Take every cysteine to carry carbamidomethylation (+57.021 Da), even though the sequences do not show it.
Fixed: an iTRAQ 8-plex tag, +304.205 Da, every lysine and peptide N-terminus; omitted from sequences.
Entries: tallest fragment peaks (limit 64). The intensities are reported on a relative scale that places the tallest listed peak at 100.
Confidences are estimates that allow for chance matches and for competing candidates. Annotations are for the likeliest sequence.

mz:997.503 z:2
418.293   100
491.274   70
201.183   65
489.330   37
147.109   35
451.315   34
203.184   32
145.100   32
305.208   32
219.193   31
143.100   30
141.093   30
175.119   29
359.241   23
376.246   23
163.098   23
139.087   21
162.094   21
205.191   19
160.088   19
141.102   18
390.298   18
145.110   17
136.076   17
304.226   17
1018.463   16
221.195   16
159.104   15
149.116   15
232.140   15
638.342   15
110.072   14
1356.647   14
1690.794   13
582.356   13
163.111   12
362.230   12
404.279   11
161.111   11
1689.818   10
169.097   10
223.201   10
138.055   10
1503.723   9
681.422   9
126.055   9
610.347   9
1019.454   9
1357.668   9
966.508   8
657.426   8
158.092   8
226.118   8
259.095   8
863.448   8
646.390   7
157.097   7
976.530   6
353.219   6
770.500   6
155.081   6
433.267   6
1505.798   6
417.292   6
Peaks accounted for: 175.119 -> y1 | 359.241 -> y3 | 1018.463 -> y9 | 1356.647 -> y13 | 1503.723 -> y14 | 376.246 -> b1 | 491.274 -> b2 | 638.342 -> b3 | 863.448 -> b6 | 976.530 -> b7 | 158.092 -> y1-NH3 | 610.347 -> a3 | 305.208 -> intact tag
Candidate sequences:
1. ADFPAGIPECGTDALR | highly likely
Backbone bonds with an ion: 7 of 15
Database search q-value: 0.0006
Source protein: Valine--tRNA ligase (VARS1, P26640)
Protein's organism: Homo sapiens
Precursor neutral mass: 1992.991 Da

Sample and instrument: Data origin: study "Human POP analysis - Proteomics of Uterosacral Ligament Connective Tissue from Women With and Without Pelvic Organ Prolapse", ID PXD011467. Sampled organism(s): Homo sapiens. Recorded for this sample: material: uterosacral ligament connective tissue. Digestion was done with trypsin. Instrument: Q Exactive.